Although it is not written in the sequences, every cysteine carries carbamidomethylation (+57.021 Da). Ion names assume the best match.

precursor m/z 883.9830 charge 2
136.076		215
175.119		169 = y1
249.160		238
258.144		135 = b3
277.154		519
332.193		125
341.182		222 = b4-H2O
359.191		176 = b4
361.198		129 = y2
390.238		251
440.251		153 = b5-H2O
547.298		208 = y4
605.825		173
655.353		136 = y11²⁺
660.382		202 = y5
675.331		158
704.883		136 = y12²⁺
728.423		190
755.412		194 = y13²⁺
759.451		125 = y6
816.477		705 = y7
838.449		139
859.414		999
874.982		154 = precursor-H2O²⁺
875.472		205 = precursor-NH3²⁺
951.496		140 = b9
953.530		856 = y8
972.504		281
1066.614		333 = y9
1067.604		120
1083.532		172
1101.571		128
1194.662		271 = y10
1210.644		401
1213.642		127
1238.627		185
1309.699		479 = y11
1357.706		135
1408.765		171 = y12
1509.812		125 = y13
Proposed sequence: SGLTVDQLHGVLSVWR
Assignment confidence: 0.99
Next best: -
Mods: none; Calculated mass: 1765.9475 Da; Mass error: +2.2 ppm; Stretches of unproven order: S1-L3, S13-V14

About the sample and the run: Source species: Homo sapiens. Frag. method: HCD.